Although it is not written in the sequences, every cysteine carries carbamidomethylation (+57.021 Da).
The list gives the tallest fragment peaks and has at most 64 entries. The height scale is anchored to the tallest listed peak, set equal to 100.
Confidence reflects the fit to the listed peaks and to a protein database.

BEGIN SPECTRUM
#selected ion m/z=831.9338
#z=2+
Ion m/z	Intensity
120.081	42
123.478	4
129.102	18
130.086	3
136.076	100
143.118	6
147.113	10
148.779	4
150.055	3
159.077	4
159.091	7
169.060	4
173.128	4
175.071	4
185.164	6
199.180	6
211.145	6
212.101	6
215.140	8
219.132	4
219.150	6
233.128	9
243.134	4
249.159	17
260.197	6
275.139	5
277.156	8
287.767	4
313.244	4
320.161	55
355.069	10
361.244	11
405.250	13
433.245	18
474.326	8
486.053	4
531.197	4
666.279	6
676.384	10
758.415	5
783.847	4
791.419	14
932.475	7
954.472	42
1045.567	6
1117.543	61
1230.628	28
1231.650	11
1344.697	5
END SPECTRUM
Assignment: GVYILYYDSDLTLK
Match confidence: 0.85
Competing matches: GVYILYYDSDLTIK, 0.15
Chemical formula: C79H119N15O24; Calculated monoisotopic mass: 1661.8552 Da; Mass error: -1.3 ppm; Cleavages seen: 10 of 13; Precursor neutral mass: 1661.853 Da; Order not fixed by the main ion series: G1-Y3, S9-D10
Peaks accounted for, assuming the first: 136.076 [imm Y], 1117.543 [y9], 320.161 [b3], 954.472 [y8], 1230.628 [y10], 433.245 [b4], 129.102 [a2], 249.159 [int. YI-28], 791.419 [y7], 405.250 [a4], 361.244 [y3], 147.113 [y1], 676.384 [y6], 277.156 [int. YI], 474.326 [y4], 215.140 [int. LT], 260.197 [y2], 130.086 [y1-17]

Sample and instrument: The sample under study is from Flavobacterium johnsoniae. Sample conditions: strain: CJ1827 (streptomycin-resistant derivative of ATCC 17061); material: cell lysate; medium: Casitone Yeast Extract (CYE); extract: anti-GFP co-immunoprecipitation after DSSO cross-linking. The proteins underwent trypsin digestion. Measurements were performed with Q Exactive Plus as the instrument. Where isotope peaks gave a fragment's charge, it was converted to its singly charged m/z.